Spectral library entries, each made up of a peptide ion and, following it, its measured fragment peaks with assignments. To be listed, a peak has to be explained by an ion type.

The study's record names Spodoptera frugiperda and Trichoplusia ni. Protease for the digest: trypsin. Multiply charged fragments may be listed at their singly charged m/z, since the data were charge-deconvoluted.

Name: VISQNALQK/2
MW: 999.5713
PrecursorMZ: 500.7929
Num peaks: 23
129.102 2 y1-H2O+
130.086 2 y1-NH3+
147.113 4 y1+
185.165 60 a2+
213.160 13 b2+
216.097 4 int SQ
242.151 1 int LQ
257.162 2 y2-H2O+
258.145 4 y2-NH3+
275.171 6 y2+
299.172 2 int NAL
330.141 2 int SQN
388.256 5 y3+
394.720 1 y7++
401.177 9 int SQNA
442.256 2 y8-H2O++
459.293 3 y4+
573.336 10 y5+
684.367 3 y6-NH3+
701.401 3 y6+
771.398 4 y7-NH3+
788.427 100 y7+
901.512 12 y8+
Match confidence: 0.99

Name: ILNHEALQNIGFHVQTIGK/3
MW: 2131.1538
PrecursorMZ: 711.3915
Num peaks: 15
120.081 21 imm(F)
129.102 25 y1-H2O+
130.086 17 y1-NH3+
147.113 30 y1+
199.181 19 a2+
204.135 63 y2+
227.178 19 b2+
381.154 19 int NHE
541.324 18 y10-H2O++
607.324 23 b5+
678.353 27 b6+
791.442 54 b7+
919.515 19 b8+
986.547 100 y9+
1033.556 21 b9+
Match confidence: 0.99

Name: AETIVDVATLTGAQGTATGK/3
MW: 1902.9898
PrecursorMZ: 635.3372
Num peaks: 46
159.077 5 int TG
173.092 30 a2+
187.108 4 y2-NH3+
187.144 20 int TI-CO
197.129 4 int TI-H2O
201.087 34 b2+
204.135 10 y2+
215.103 6 int VD
215.139 15 int TI
284.125 18 b3-H2O+
286.138 6 int DVA
302.135 23 b3+
305.183 15 y3+
314.174 4 int VDV
328.187 5 int IVD
376.220 12 y4+
397.209 14 b4-H2O+
415.221 8 b4+
429.234 9 int TIVD
477.268 8 y5+
496.279 7 b5-H2O+
514.288 6 b5+
516.282 4 y6-H2O+
534.289 45 y6+
611.307 7 b6-H2O+
629.318 11 b6+
644.339 9 y7-H2O+
645.322 16 y7-NH3+
662.349 29 y7+
710.373 12 b7-H2O+
728.384 12 b7+
733.385 24 y8+
772.390 8 y9-H2O+
781.414 8 b8-H2O+
790.406 95 y9+
799.421 5 b8+
873.438 10 y10-H2O+
882.458 19 b9-H2O+
891.454 100 y10+
986.520 8 y11-H2O+
1004.539 22 y11+
1087.572 13 y12-H2O+
1105.587 20 y12+
1158.611 18 y13-H2O+
1176.623 15 y13+
1471.769 9 y16-H2O+
Match confidence: 0.99

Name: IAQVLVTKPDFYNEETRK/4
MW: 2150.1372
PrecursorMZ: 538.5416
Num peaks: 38
120.081 3 imm(F)
129.103 13 y1-H2O+
136.076 9 imm(Y)
157.134 15 a2+
183.112 2 int VT-H2O
185.129 9 b2+
185.164 8 int VL-CO
200.104 21 int AQ
200.138 6 int QV-CO
201.124 3 int VT
212.139 1 int TK-H2O
213.086 1 int PD
213.160 5 int VL
228.134 2 int QV
230.150 11 int TK
299.171 7 int AQV
313.190 8 b3+
388.699 2 y6++
404.263 5 y3+
412.257 4 b4+
413.275 1 int VLVT
533.307 4 y4+
580.633 1 y14+++
641.292 2 y10-NH3++
644.340 3 y5-H2O+
662.348 6 y5+
776.394 14 y6+
805.399 4 y13-NH3++
939.463 5 y7+
1086.522 9 y8+
1281.570 5 y10-NH3+
1298.606 100 y10+
1426.699 12 y11+
1527.748 34 y12+
1626.812 40 y13+
1739.900 47 y14+
1838.964 26 y15+
1950.010 30 y16-NH3+
Match confidence: 0.99

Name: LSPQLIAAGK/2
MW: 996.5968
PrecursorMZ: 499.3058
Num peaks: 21
129.102 2 y1-H2O+
147.113 2 y1+
173.129 8 a2+
186.124 1 y2-H2O+
198.124 2 int PQ-CO
201.124 7 b2+
204.134 4 y2+
226.119 11 int PQ
275.172 3 y3+
339.203 6 int PQL
346.209 7 y4+
452.288 3 int PQLI
459.293 8 y5+
523.325 2 int PQLIA
572.377 22 y6+
594.364 2 int PQLIAA
683.412 6 y7-NH3+
700.437 14 y7+
780.462 9 y8-NH3+
797.488 100 y8+
884.520 7 y9+
Match confidence: 0.99